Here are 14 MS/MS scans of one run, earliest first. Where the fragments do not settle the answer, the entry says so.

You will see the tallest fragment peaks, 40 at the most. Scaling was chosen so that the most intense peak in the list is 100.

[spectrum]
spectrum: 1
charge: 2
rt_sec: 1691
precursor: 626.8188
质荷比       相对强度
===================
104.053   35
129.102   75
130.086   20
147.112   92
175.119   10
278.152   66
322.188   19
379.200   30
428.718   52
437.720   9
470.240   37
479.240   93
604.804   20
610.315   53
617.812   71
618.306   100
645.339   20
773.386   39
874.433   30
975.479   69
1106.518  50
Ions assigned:
104.053 → imm M
129.102 → y1-H2O
130.086 → y1-NH3
147.112 → y1
278.152 → y2
379.200 → y3
428.718 → b9-H2O++
437.720 → b9++
479.240 → b10-H2O++
617.812 → precursor-H2O++
618.306 → precursor-NH3++
773.386 → b8
874.433 → b9
975.479 → b10
1106.518 → b11
ID: RGTSTAAQTTMK (good, 90%)
Elemental formula: C49H89N17O19S

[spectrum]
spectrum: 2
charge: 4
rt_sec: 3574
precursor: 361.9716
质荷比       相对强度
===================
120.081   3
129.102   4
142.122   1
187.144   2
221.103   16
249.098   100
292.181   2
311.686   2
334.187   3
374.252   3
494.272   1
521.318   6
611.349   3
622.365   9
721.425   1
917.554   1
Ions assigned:
120.081 → imm F
129.102 → y1-H2O
187.144 → a2
311.686 → y5++
374.252 → y3
521.318 → y4
622.365 → y5
917.554 → y8
ID: ITGQKPVVTFARK (good, 90%)
Elemental formula: C66H113N19O17

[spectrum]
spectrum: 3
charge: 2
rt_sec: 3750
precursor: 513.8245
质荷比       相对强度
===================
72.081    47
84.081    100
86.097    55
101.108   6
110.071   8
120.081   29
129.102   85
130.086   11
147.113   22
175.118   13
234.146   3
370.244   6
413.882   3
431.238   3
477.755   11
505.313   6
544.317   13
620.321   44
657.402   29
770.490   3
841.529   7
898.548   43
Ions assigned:
84.081 → imm K-NH3
86.097 → imm L/I
101.108 → a1
175.118 → y1
370.244 → b4
431.238 → y4
505.313 → precursor-NH3++
544.317 → y5
657.402 → y6
770.490 → y7
841.529 → y8
898.548 → y9
ID: KGAILINAAR (firm, 99%)
Elemental formula: C45H83N15O12

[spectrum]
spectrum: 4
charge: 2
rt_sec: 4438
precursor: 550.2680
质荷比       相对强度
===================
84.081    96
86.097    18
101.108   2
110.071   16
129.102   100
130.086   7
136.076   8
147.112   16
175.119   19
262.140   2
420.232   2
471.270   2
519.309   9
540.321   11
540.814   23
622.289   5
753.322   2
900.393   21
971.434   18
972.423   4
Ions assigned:
84.081 → imm K-NH3
86.097 → imm L/I
101.108 → a1
129.102 → y1-H2O
130.086 → y1-NH3
147.112 → y1
420.232 → y3
622.289 → y5
753.322 → y6
900.393 → y7
971.434 → y8
ID: KAFMSDC(+57.02)LK (firm, 99%)
Elemental formula: C47H78N12O14S2

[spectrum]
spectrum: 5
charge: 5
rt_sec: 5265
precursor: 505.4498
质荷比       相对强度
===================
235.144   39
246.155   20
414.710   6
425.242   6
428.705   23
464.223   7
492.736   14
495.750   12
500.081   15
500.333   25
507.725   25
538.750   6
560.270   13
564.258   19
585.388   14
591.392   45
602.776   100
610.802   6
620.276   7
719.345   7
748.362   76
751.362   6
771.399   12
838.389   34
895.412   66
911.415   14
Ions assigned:
428.705 → b7++
464.223 → b8++
492.736 → b9++
602.776 → b11++
610.802 → y11++
719.345 → b6
838.389 → b7-H2O
895.412 → b17-H2O++
ID: QRGTEFHAGYGVGM(+15.99)GKDHTLFAK (good, 90%)
Elemental formula: C111H167N33O33S

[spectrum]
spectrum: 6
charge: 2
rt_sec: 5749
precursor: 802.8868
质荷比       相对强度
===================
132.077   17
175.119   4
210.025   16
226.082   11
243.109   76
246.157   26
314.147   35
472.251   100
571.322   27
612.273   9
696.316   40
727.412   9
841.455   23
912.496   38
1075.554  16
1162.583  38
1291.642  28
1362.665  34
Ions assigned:
175.119 → y1
226.082 → b2-NH3
243.109 → b2
246.157 → y2
314.147 → b3
472.251 → y4
571.322 → y5
727.412 → y7
841.455 → y8
912.496 → y9
1075.554 → y10
1162.583 → y11
1291.642 → y12
1362.665 → y13
ID: NQAESYANGVVPEAR (firm, 99%)
Elemental formula: C67H105N21O25

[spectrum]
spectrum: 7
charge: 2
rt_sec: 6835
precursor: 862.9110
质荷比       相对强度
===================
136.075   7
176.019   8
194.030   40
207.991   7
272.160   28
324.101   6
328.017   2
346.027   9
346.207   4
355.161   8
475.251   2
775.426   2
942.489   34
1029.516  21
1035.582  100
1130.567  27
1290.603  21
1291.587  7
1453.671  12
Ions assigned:
136.075 → imm Y
272.160 → b3
324.101 → internal YC(+57.02)
346.207 → y3
355.161 → internal PEQ
475.251 → y4
942.489 → y8
1029.516 → y9
1130.567 → y10
1290.603 → y11
1453.671 → y12
ID: SAIYC(+57.02)TSPEQLEQAK (good, 95%)
Elemental formula: C73H117N19O27S

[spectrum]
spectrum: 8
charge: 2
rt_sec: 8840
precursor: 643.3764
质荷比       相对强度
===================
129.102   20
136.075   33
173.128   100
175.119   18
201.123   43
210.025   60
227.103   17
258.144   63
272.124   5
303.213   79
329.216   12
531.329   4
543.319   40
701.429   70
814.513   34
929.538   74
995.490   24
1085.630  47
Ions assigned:
173.128 → a2
175.119 → y1
201.123 → b2
258.144 → b3
272.124 → internal GVD
303.213 → y2
531.329 → y4
543.319 → y10++
701.429 → y6
814.513 → y7
929.538 → y8
1085.630 → y10
ID: SLGVDLGIIDKR (firm, 99%)
Elemental formula: C56H100N16O18

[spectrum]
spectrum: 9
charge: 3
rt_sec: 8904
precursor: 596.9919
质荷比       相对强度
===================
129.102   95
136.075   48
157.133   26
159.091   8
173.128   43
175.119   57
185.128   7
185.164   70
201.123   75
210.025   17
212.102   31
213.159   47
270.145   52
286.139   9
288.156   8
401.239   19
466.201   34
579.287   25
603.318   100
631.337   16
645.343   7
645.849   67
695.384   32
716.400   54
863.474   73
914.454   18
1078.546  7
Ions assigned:
175.119 → y1
270.145 → b3-H2O
288.156 → b3
401.239 → b4
603.318 → y5
645.343 → y11++
716.400 → y6
863.474 → y7
1078.546 → y9
ID: STVIVPNSQFISQNVR (firm, 99%)
Elemental formula: C78H129N23O25

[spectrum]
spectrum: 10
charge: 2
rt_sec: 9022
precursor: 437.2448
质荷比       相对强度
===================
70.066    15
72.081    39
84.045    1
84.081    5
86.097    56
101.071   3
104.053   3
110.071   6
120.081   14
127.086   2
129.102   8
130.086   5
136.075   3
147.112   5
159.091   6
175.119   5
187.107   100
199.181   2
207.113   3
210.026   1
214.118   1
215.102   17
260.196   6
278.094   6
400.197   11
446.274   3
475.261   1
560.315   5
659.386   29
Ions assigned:
72.081 → imm V
84.081 → imm K-NH3
86.097 → imm L/I
129.102 → y1-H2O
130.086 → y1-NH3
147.112 → y1
159.091 → imm W
187.107 → a2
214.118 → internal VN
215.102 → b2
260.196 → y2
400.197 → internal VNW
446.274 → y3
560.315 → y4
659.386 → y5
ID: DVVNWLK (firm, 99%)
Elemental formula: C41H64N10O11

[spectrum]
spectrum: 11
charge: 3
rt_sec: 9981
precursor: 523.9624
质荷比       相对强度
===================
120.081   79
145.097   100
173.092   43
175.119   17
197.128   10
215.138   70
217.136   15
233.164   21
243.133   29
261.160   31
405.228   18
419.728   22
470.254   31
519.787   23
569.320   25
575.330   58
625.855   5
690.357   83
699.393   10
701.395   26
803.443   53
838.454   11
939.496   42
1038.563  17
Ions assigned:
120.081 → imm F
145.097 → a2
173.092 → b2
175.119 → y1
233.164 → internal FL-CO
261.160 → internal FL
419.728 → y7++
470.254 → y8++
519.787 → y9++
569.320 → y10++
625.855 → y11++
699.393 → y12++
701.395 → y6
838.454 → y7
939.496 → y8
1038.563 → y9
ID: TAFLVVTHDLNLAR (firm, 99%)
Elemental formula: C71H116N20O20

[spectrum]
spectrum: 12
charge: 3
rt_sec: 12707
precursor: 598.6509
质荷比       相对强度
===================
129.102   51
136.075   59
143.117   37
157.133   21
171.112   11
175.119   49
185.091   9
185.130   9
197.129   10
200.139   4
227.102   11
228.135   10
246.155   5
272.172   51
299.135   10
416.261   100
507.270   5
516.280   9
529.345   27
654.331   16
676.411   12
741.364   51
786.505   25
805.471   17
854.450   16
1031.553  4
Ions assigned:
136.075 → imm Y
143.117 → internal IG-CO
157.133 → internal AI-CO
171.112 → internal IG
175.119 → y1
185.091 → internal SP
185.130 → internal AI
200.139 → internal IN-CO
227.102 → internal PE
228.135 → internal IN
246.155 → y2
416.261 → y4
507.270 → y9-H2O++
516.280 → y9++
529.345 → y5
676.411 → y6
1031.553 → y9
ID: TAINIYSPEEFIGIAR (good, 90%)
Elemental formula: C82H128N20O25

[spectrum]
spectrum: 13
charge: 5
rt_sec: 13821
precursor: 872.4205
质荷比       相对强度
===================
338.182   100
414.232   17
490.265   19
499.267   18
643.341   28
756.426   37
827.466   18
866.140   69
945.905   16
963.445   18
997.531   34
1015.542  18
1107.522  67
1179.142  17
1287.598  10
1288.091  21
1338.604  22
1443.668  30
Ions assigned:
338.182 → y2
414.232 → b9++
499.267 → b11-H2O++
643.341 → b7
756.426 → b8
827.466 → b9
945.905 → y14++
963.445 → y7
997.531 → b11-H2O
1015.542 → b11
1107.522 → y17++
1287.598 → y21++
1288.091 → y21++ iso1
ID: KADGSLALASTIGAGC(+57.02)PLTSGDTPLLTC(+57.02)DVWEHAYYIDYR (tentative, 60%)

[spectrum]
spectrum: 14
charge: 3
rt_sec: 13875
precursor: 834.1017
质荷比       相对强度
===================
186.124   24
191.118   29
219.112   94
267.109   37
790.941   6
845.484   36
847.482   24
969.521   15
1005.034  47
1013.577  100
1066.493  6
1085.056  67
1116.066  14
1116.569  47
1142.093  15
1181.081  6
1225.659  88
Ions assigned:
186.124 → internal GK
191.118 → a2
219.112 → b2
790.941 → y15++
845.484 → y7
847.482 → y16++
969.521 → y18++
1005.034 → y19++
1013.577 → y9
1085.056 → y20++
1225.659 → y11
ID: FALC(+57.02)AEDLGIGKPDPAPFLEALR (good, 90%)
Elemental formula: C114H178N28O33S

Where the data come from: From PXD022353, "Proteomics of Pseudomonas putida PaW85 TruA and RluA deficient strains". The sample derives from Pseudomonas putida KT2440. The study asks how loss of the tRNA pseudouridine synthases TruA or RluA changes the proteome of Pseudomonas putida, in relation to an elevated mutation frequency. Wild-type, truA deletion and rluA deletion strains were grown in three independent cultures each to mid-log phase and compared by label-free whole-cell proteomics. Experimental condition: strain: PaW85 (KT2440 isogenic); material: whole cells; genotype: truA deletion; medium: M9 glucose + casamino acids; time: mid-log phase. Proteolysis was carried out with trypsin. For these measurements the instrument was LTQ Orbitrap XL.